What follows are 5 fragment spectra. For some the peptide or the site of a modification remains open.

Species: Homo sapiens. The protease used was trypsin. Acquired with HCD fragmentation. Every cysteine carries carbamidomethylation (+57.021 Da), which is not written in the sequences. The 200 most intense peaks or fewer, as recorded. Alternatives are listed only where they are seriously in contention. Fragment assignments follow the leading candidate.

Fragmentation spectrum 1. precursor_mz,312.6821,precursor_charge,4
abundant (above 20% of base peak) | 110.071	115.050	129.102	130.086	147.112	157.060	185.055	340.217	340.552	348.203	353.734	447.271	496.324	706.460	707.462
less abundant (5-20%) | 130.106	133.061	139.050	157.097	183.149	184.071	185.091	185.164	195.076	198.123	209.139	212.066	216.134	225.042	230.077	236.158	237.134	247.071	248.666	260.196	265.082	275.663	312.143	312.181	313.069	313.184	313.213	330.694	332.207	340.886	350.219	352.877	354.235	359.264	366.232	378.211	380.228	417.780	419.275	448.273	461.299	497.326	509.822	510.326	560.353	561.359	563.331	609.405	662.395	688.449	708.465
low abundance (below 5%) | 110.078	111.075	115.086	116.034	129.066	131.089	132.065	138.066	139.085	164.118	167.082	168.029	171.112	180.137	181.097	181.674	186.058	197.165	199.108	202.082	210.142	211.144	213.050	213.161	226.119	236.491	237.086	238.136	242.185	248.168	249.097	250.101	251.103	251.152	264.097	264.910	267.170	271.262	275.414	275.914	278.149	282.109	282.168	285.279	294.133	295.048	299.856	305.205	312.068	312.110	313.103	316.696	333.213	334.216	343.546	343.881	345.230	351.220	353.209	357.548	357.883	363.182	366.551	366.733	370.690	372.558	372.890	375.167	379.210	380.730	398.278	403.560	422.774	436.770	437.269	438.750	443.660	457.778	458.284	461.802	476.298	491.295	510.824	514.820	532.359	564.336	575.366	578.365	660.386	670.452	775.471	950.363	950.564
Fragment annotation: y1 +K (147.112); y2 +I (260.196); y3 +V (359.264); y3^2 (180.137); y4 +H (496.324); y4^2 (248.666); y5 +L (609.405); y5^2 (305.205); y6 +P (706.460); y6^2 (353.734); y6^3 (236.158); y7^2 +K (417.780); y8^2 +S (461.299); y9^2 +P (509.822); y9^3 (340.217); b2 +N[+0.9840]N (230.077); y1-H2O (129.102); y1-NH3 (130.086); y2-H2O (242.185); b2-H2O (212.066); b2-NH3 (213.050); a2 (202.082); int(PSK) (313.184); int(PLH) (348.203); int(LHV) (350.219); int(PLHV) (447.271); int(KPLH) (476.298); int(PLHVI) (560.353); int(PSKPLH) (660.386); immonium H (110.071); immonium H iso1 (111.075); y1-H2O iso1 (130.106); y1-NH3 iso1 (131.089); y6^3 iso1 (236.491); y9^3 iso1 (340.552); y9^3 iso2 (340.886); int(LHV) iso1 (351.220); y6^2 iso1 (354.235); int(PLHV) iso1 (448.273); y8^2 iso1 (461.802); y4 iso1 (497.326); y9^2 iso1 (510.326); y9^2 iso2 (510.824); int(PLHVI) iso1 (561.359); y6 iso1 (707.462); y6 iso2 (708.465)
Peptide matches: {"N[+0.9840]NPSKPLHVIK": 0.60, "NN[+0.9840]PSKPLHVIK": 0.40}
These differ only in where the modification sits.
Organism: Homo sapiens
Neutral mass: 1246.699 Da

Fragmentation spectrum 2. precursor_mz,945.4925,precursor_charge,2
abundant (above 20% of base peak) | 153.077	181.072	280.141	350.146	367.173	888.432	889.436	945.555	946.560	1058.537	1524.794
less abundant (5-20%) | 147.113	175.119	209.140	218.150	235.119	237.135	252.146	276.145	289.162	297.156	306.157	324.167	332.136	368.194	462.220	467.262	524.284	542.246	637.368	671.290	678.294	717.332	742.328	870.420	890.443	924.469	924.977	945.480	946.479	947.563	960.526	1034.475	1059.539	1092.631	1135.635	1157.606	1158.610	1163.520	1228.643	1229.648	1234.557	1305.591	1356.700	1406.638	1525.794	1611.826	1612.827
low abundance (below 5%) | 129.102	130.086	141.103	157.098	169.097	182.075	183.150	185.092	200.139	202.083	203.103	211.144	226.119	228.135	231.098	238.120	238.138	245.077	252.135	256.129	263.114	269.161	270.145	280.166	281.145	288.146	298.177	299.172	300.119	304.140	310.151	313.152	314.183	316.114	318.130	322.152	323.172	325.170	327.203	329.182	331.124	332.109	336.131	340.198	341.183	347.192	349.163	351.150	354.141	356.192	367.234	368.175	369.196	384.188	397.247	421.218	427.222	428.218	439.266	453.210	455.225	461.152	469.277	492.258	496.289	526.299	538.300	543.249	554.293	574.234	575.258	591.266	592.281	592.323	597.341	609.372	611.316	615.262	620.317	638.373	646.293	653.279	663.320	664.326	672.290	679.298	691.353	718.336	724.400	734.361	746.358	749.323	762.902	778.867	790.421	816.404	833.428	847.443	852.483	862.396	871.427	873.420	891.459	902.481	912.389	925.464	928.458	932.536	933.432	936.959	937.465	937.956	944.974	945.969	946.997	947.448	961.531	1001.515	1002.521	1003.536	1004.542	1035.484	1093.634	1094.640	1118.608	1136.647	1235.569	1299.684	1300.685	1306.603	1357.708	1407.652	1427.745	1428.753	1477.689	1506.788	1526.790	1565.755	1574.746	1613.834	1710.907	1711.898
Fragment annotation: y1 +K (147.113); y2 +A (218.150); y3 +E (347.192); y4 +D (462.220); y5 +E (591.266); y6 +S (678.294); y8 +PL (888.432); y9 +I (1001.515); y10 +G (1058.537); y11 +V (1157.606); y12 +A (1228.643); y14 +GA (1356.700); y15 +A (1427.745); y16 +P (1524.794); y16^2 (762.902); y17 +S (1611.826); y18 +V (1710.907); y1-H2O (129.102); y1-NH3 (130.086); y2-H2O (200.139); y3-H2O (329.182); y5-NH3 (574.234); y8-H2O (870.420); y9-H2O^2 (492.258); y16-H2O (1506.788); y18-NH3^2 (847.443); prec^2 (945.480); int(PAG) (226.119); int(AVG) (228.135); int(SPA-H2O) (238.120); int(SPA) (256.129); int(PLS-H2O) (280.166); int(PAGA) (297.156); int(PLS) (298.177); int(GAAV) (299.172); int(SPAG) (313.152); int(DEA) (316.114); int(SED) (332.109); int(VGIP) (367.234); int(PAGAA) (368.194); int(PLSE) (427.222); int(SEDE) (461.152); int(PAGAAV) (467.262); int(PLSED) (542.246); int(PLSEDE) (671.290); int(PAGAA) iso1 (369.196); int(PLSED) iso1 (543.249); int(PLSEDE) iso1 (672.290); y6 iso1 (679.298); y8-H2O iso1 (871.427); y8 iso1 (889.436); y8 iso2 (890.443); y9 iso1 (1002.521); y10 iso1 (1059.539); y11 iso1 (1158.610); y12 iso1 (1229.648); y14 iso1 (1357.708); y15 iso1 (1428.753); y16 iso1 (1525.794); y16 iso2 (1526.790); y17 iso1 (1612.827); y17 iso2 (1613.834); y18 iso1 (1711.898)
Peptide matches: {"[+42.0106]-HVSPAGAAVGIPLSEDEAK": 0.90}
Explained intensity: 36%
Organism: Homo sapiens
Neutral mass: 1888.970 Da

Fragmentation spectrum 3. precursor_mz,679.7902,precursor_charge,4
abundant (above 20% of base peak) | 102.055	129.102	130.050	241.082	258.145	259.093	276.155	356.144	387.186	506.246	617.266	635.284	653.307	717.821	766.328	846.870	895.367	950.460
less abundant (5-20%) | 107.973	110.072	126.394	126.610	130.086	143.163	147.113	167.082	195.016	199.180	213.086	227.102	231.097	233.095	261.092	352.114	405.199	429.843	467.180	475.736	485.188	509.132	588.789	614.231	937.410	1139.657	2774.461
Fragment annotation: y1 +K (147.113); y2 +E (276.155); y3 +E (405.199); y4 +T (506.246); y5 +E (635.284); y6 +M (766.328); y7 +E (895.367); b8 (950.460); b8^2 (475.736); b10^2 +PE (588.789); b11^2 +E (653.307); b12^2 +E (717.821); b14^2 +EE (846.870); y1-H2O (129.102); y1-NH3 (130.086); y2-H2O (258.145); y3-H2O (387.186); y5-H2O (617.266); int(ET-H2O) (213.086); int(EP) (227.102); int(ET) (231.097); int(EM-CO) (233.095); int(EE-H2O) (241.082); int(EE) (259.093); int(EM) (261.092); int(EPE) (356.144); int(EPEE) (485.188); int(PEEEE) (614.231); immonium E (102.055); immonium H (110.072)
Peptide matches: {"KAQLENHEPEEEEEEEMETEEK": 0.99}
Explained intensity: 87%
Organism: Homo sapiens
Neutral mass: 2715.132 Da

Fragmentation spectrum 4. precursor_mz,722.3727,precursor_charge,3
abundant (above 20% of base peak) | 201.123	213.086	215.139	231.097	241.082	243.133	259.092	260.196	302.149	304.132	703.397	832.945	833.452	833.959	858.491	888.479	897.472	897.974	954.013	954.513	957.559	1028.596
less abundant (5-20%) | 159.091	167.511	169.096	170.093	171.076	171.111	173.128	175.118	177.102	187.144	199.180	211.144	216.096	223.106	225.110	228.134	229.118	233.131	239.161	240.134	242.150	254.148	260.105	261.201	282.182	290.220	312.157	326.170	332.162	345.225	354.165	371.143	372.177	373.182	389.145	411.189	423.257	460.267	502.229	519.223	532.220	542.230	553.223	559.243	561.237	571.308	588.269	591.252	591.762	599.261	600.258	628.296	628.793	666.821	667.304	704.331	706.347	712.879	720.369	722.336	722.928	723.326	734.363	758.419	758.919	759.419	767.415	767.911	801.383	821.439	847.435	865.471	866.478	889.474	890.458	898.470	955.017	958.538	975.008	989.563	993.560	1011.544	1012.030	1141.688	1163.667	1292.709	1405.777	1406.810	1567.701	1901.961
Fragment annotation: y2 +LK (260.196); y3 +Y (423.257); y7 (865.471); y8 +K (993.560); y10 +GL (1163.667); y11 +E (1292.709); y12 +I (1405.777); y12^2 (703.397); y13^2 +Q (767.415); y14^2 +M (832.945); y15^2 +E (897.472); y16^2 +L (954.013); y17^2 +D (1011.544); b2 +[+42.0106]-TD (259.092); b3 +L (372.177); y13-H2O^2 (758.419); y13-NH3^2 (758.919); y15-H2O^2 (888.479); b2-H2O (241.082); b3-H2O (354.165); b12-H2O^2 (706.347); a2 (231.097); int(EMQ) (389.145); int(LEMQ) (502.229); y2 iso1 (261.201); b3 iso1 (373.182); y13-NH3^2 iso1 (759.419); y13^2 iso1 (767.911); y14^2 iso1 (833.452); y14^2 iso2 (833.959); y7 iso1 (866.478); y15^2 iso1 (897.974); y15^2 iso2 (898.470); y16^2 iso1 (954.513); y16^2 iso2 (955.017)
Peptide matches: {"[+42.0106]-TDLEMQIEGLKEELAYLK": 0.99}
Explained intensity: 44%
Organism: Homo sapiens
Neutral mass: 2164.096 Da

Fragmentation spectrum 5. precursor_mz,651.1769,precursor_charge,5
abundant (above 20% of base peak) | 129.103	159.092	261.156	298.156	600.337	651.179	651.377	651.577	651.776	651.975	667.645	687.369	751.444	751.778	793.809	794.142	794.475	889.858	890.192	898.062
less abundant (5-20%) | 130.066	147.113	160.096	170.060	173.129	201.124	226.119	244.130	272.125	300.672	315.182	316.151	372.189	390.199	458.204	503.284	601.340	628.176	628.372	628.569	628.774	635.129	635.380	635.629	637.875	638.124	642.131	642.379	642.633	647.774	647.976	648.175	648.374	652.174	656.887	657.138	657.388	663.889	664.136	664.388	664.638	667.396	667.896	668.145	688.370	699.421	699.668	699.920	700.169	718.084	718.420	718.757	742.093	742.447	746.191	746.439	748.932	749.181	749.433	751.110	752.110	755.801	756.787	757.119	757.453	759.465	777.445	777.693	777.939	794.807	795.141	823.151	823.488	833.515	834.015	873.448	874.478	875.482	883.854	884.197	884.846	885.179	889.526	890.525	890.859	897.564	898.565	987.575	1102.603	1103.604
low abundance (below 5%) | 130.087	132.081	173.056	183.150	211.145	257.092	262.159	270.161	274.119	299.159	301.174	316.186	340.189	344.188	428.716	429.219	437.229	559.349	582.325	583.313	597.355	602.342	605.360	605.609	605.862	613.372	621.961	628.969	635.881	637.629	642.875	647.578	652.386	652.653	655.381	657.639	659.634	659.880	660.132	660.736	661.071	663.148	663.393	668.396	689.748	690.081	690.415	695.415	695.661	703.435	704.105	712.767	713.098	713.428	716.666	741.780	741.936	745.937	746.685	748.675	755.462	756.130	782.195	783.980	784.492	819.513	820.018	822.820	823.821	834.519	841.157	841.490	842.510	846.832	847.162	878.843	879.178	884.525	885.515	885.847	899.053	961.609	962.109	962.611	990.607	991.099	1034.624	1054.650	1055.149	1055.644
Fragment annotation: y1 +K (147.113); y2 +N (261.156); y3 +E (390.199); y4 +L (503.284); y5 +P (600.337); y5^2 (300.672); y6 +S (687.369); y6^2 (344.188); y7 +W (873.448); y7^2 (437.229); y23^3 (889.526); b2 +DG (173.056); b3 +V (272.125); b4 +W (458.204); b17^3 (635.380); b19^3 +TF (718.084); b20^3 +V (751.110); b21^3 +K (793.809); b23^3 +WS (884.846); y1-H2O (129.103); y1-NH3 (130.087); y3-H2O (372.189); y5-H2O (582.325); y5-NH3 (583.313); y7-NH3^2 (428.716); a3 (244.130); prec-H2O^5 (647.578); prec-NH3^5 (647.774); prec^5 (651.179); int(PLE) (340.189); immonium W (159.092); immonium W iso1 (160.096); y2 iso1 (262.159); y5^2 iso1 (301.174); y7-NH3^2 iso1 (429.219); y5 iso1 (601.340); y5 iso2 (602.342); prec-NH3^5 iso1 (647.976); prec-NH3^5 iso2 (648.175); prec-NH3^5 iso3 (648.374); prec^5 iso1 (651.377); prec^5 iso2 (651.577); prec^5 iso3 (651.776); y6 iso1 (688.370); b19^3 iso1 (718.420); b19^3 iso2 (718.757); b20^3 iso1 (751.444); b20^3 iso2 (751.778); b20^3 iso3 (752.110); b21^3 iso1 (794.142); b21^3 iso2 (794.475); b21^3 iso3 (794.807); b23^3 iso1 (885.179); b23^3 iso2 (885.515); b23^3 iso3 (885.847); y23^3 iso1 (889.858); y23^3 iso2 (890.192); y23^3 iso3 (890.525)
Peptide matches: {"DGVWKPTLVILRINRAATFVKWSPLENK": 0.99}
Explained intensity: 54%
Organism: Homo sapiens
Neutral mass: 3250.848 Da